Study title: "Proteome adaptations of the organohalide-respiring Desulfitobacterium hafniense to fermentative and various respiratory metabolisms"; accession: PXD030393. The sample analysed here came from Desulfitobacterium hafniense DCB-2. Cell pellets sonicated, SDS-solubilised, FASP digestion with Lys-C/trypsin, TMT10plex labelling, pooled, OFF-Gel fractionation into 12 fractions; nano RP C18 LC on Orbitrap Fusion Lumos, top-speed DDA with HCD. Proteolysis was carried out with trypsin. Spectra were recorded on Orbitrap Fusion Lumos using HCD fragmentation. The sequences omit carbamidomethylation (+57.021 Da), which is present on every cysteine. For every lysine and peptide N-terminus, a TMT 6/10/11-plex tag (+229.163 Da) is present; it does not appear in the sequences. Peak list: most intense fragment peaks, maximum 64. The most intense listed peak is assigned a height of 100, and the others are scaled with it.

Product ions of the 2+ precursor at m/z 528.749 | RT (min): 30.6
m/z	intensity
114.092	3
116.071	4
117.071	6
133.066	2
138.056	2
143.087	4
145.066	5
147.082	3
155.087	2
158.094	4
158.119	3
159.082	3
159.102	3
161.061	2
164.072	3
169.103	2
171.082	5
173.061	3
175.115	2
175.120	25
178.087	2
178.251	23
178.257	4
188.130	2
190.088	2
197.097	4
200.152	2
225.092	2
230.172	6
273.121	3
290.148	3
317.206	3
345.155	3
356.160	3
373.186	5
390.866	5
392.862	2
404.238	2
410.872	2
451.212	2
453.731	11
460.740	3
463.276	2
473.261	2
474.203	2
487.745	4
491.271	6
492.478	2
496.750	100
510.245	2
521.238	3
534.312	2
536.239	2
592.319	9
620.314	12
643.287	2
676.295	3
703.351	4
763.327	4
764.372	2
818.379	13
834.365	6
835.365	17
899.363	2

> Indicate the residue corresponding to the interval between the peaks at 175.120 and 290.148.
That is a gap of 115.028, so it matches aspartate (D) (residue mass 115.027).

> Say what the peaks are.
| m/z | ion |
|---|---|
| 175.12 | y1 +R |
| 290.15 | y2 +D |
| 317.21 | b1 +S |
| 404.24 | b2 +S |
| 491.27 | b3 +S |
| 620.31 | b4 +E |
| 158.09 | y1-NH3 |
| 273.12 | y2-NH3 |
| 373.19 | y3-CH4SO |
| 676.30 | y6-CH4SO |
| 473.26 | b3-H2O |
| 703.35 | b5-CH4SO |
| 818.38 | b6-CH4SO |
| 463.28 | a3 |
| 592.32 | a4 |
| 496.75 | parent-CH4SO++ |
| 230.17 | whole tag |

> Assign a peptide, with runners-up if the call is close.
SSSEM[+15.9949]DR [0.99]

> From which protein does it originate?
Formylmethanofuran dehydrogenase subunit E region (Dhaf_0346, B8G1P0), residues 99 to 105.

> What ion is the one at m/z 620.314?
The ion observed at m/z 620.314 is b4. It represents the first 4 residues (SSSE), charge 1+.

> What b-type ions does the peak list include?
b1, b2, b3 and b4.

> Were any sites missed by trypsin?
None were missed.